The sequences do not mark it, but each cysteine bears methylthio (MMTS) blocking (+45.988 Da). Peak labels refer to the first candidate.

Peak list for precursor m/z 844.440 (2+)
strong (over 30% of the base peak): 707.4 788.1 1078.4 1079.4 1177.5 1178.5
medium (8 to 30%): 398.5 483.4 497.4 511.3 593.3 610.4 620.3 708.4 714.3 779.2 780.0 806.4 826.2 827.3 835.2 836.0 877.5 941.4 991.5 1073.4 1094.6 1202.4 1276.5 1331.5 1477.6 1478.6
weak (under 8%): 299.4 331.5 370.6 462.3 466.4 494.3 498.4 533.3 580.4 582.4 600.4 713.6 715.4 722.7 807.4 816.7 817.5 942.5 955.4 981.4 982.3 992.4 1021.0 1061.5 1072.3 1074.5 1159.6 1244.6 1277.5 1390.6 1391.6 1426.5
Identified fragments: y(4) 462.3 | y(5) 533.3 | y(6) 620.3 | y(7) 707.4 | y(8) 806.4 | y(9) 877.5 | y(10) 991.5 | y(11) 1078.4 | y(12) 1177.5 | y(14) 1390.6 | y(15) 1477.6 | y(16)++ 788.1 | b(5) 511.3 | b(6) 610.4 | y(11)-NH3 1061.5 | y(12)-H2O 1159.6 | y(12)-H2O++ 580.4 | b(5)-NH3 494.3 | b(6)-NH3 593.3 | a(5) 483.4 | a(6) 582.4 | precursor-H2O++ 835.2 | y(7) 13C 708.4 | y(8) 13C 807.4 | y(10) 13C 992.4 | y(11) 13C 1079.4 | y(12) 13C 1178.5 | y(14) 13C 1391.6 | y(15) 13C 1478.6
Top hit: IPSNVVSNAVSSAMSPK
Conf.: 0.99
Calculated monoisotopic mass: 1686.8611 Da | Share of listed intensity explained: 66% | Protein match: PDZ and LIM domain protein Zasp (BEMITA_LOCUS6329, A0A9P0CF36) | Protein positions: 367-383 | Protein's organism: Bemisia tabaci | Measured neutral mass: 1686.865 Da | Order taken from the database: N4-V5, M14-K17

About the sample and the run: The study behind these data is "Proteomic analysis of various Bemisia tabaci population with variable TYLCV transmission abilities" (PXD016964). Sample organism: Bemisia tabaci. The sample: material: whole adult insects; medium: cotton seedlings. Proteins were digested with trypsin. Measurements were performed with LTQ Orbitrap Velos as the instrument. Fragment tolerance: 0.5 m/z.